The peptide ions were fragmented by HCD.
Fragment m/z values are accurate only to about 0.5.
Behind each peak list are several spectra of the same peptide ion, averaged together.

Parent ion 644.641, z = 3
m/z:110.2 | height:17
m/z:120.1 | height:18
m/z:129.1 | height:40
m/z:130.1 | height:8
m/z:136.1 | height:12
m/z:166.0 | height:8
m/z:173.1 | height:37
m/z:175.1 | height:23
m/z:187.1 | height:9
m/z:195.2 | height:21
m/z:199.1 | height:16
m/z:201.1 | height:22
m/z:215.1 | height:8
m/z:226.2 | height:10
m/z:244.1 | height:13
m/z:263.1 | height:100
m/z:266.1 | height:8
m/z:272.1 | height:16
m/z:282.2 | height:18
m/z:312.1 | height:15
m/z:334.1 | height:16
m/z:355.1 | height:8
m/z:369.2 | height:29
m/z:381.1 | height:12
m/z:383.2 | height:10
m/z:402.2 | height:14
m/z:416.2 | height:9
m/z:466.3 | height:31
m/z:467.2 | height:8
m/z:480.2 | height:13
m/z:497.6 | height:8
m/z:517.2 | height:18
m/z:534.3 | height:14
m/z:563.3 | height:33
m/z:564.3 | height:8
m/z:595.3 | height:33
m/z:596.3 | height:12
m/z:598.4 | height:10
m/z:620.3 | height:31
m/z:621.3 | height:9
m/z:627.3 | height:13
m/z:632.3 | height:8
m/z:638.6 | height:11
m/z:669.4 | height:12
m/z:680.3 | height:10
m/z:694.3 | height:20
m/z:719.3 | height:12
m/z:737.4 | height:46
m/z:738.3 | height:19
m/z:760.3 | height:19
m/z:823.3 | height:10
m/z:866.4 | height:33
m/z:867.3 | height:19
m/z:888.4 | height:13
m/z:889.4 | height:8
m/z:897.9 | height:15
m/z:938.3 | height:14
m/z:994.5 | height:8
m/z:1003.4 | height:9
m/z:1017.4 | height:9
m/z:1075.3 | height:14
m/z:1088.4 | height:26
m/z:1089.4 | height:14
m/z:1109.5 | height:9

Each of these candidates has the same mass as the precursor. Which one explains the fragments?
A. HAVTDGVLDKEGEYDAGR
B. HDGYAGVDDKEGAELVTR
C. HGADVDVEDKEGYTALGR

C, which is HGADVDVEDKEGYTALGR. Matched b and y ions: 5 for A, 3 for B and 22 for C.

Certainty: 0.99
Explained peaks: [(737.4, "y7"), (173.1, "y3 2+"), (866.4, "y8"), (595.3, "b6"), (369.2, "y7 2+"), (175.1, "y1"), (195.2, "b2"), (694.3, "b7"), (867.3, "y8 iso1"), (738.3, "y7 iso1"), (517.2, "y5"), (897.9, "y17 2+"), (938.3, "b9"), (480.2, "b5"), (719.3, "y7-H2O"), (596.3, "b6 iso1"), (669.4, "y12 2+"), (136.1, "Imm-Y"), (381.1, "b4"), (680.3, "y6"), (598.4, "b11 2+"), (823.3, "b8"), (416.2, "y4"), (1109.5, "y10"), (994.5, "y9"), (215.1, "y2-NH3"), (266.1, "b3")]